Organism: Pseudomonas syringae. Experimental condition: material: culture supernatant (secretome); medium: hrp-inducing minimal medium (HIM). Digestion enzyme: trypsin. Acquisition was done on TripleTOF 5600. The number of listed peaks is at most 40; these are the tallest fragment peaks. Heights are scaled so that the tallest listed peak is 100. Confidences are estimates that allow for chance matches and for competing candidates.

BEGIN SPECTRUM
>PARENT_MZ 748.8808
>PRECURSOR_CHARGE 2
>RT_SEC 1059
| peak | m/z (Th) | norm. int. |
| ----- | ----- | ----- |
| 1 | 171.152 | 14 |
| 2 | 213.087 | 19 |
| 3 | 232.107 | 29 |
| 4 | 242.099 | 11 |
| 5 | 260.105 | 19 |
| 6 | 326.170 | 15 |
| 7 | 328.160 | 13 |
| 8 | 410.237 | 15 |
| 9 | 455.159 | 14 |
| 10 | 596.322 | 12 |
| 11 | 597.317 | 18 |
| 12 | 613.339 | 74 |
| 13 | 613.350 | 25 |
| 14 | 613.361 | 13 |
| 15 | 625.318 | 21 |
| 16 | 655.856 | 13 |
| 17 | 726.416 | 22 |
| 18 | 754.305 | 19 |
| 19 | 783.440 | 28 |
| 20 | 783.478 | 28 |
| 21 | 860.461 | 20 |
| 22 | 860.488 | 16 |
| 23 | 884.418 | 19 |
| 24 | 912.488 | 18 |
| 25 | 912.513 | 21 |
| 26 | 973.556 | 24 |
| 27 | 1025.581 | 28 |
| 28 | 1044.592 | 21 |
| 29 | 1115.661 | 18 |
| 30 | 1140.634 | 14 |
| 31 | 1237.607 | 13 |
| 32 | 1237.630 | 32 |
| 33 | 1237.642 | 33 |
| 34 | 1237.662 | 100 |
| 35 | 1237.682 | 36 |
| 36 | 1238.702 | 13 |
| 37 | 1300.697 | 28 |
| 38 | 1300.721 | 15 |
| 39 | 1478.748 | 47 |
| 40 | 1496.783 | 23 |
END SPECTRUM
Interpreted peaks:
y5	613.350
y8 +EGL	912.488
y9 +L	1025.581
y11 +PD	1237.662
b2 +QM	260.105
b8	884.418
y5-NH3	596.322
b2-H2O	242.099
b4-NH3	455.159
b7-NH3	754.305
a2	232.107
internal PDL	326.170
internal PDLEGL	625.318
Peptide candidates:
1. QMPDLEGLPPMLR (prob. 90%)
Theoretical neutral mass: 1495.7527 Da; Error: -3.8 ppm; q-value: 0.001; Neutral mass: 1495.747 Da; Residues whose order the peaks leave open: Q1-M2, P3-D4, E6-L8, P9-R13